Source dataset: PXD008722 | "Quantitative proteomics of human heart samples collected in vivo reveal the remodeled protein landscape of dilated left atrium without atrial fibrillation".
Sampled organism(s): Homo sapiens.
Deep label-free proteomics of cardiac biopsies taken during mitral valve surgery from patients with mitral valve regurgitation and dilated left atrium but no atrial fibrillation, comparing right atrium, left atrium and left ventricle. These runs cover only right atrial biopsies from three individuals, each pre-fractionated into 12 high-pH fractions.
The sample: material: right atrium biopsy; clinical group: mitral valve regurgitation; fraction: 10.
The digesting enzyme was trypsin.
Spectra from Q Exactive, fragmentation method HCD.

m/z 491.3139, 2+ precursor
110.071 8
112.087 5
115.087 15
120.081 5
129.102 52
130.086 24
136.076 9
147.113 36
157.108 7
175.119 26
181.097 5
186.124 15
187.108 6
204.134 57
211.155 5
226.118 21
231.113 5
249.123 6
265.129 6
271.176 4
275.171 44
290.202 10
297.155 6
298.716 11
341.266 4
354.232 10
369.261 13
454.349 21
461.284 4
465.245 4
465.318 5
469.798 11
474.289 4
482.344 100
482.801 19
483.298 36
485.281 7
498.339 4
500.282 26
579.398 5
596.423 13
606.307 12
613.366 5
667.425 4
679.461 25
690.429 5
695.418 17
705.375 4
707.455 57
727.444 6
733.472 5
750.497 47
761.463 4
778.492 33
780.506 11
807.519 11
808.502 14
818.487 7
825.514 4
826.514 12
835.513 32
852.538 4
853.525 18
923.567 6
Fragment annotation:
| m/z | ion |
|---|---|
| 112.09 | imm R-NH3 |
| 129.10 | y1-H2O+ |
| 130.09 | y1-NH3+ |
| 147.11 | y1+ |
| 186.12 | y2-H2O+ |
| 187.11 | y2-NH3+ |
| 204.13 | y2+ |
| 226.12 | internal-PQ |
| 275.17 | y3+ |
| 290.20 | b5++ |
| 297.16 | internal-PQA |
| 341.27 | a3+ |
| 354.23 | b6++ |
| 369.26 | b3+ |
| 454.35 | a4+ |
| 465.32 | b4-NH3+ |
| 482.34 | b4+ |
| 482.80 | parent-NH3++ |
| 500.28 | y5+ |
| 579.40 | b5+ |
| 613.37 | y6+ |
| 679.46 | a6+ |
| 690.43 | b6-NH3+ |
| 707.46 | b6+ |
| 750.50 | a7+ |
| 761.46 | b7-NH3+ |
| 778.49 | b7+ |
| 807.52 | a8+ |
| 818.49 | b8-NH3+ |
| 825.51 | y8+ |
| 835.51 | b8+ |
Assignment: RLVLPQAGK (0.99)
Calculated mass: 980.6131 Da
Bond coverage: 7 of 8
Order not shown by the fragments: L2-V3